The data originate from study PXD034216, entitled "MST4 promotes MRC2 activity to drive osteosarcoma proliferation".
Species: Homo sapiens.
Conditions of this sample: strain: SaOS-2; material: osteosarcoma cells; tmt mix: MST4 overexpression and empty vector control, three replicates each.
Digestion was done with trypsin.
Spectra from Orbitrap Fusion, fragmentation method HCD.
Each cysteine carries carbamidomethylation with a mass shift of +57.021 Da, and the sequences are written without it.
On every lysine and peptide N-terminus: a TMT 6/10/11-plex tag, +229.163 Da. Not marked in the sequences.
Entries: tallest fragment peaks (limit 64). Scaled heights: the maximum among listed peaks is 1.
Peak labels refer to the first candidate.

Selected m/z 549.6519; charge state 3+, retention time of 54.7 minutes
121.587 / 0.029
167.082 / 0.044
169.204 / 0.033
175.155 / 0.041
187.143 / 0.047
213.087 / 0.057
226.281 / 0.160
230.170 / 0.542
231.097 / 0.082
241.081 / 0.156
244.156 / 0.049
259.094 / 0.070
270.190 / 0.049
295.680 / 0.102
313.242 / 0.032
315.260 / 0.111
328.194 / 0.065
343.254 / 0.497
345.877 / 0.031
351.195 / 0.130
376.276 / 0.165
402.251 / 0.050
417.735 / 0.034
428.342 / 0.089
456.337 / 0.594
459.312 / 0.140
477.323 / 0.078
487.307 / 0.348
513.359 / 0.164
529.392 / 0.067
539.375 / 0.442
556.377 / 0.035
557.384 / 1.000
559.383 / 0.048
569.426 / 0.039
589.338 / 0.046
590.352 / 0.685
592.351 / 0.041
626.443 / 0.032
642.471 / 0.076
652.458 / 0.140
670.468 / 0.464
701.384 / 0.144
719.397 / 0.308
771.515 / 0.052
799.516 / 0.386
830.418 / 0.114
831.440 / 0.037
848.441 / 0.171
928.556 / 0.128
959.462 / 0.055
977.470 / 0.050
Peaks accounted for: cleaved tag = 230.170 | int. EE-CO = 231.097 | int. EE-H2O = 241.081 | int. EE = 259.094 | y3++ = 295.680 | a1 = 315.260 | b1 = 343.254 | y4-H2O++ = 351.195 | y1 = 376.276 | a2 = 428.342 | b2 = 456.337 | y2 = 459.312 | a3 = 529.392 | b3-H2O = 539.375 | b3 = 557.384 | y3 = 590.352 | a4 = 642.471 | b4-H2O = 652.458 | b4 = 670.468 | y4-H2O = 701.384 | y4 = 719.397 | a5 = 771.515 | b5 = 799.516 | y5-H2O = 830.418 | y5 = 848.441 | b6 = 928.556 | y6-H2O = 959.462 | y6 = 977.470
Sequence: LITLEEEMT[-18.0106]K (confidence 85%) / another sequence or form (confidence 15%)
Mods: dehydration on T9 | Calculated monoisotopic mass: 1645.9366 Da | Precursor mass error: -1.7 ppm | Share of listed intensity explained: 81% | Bonds covered: 9 of 9 | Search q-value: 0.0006 | Species: Homo sapiens | Observed mass: 1645.934 Da | Residues the ladder does not order: none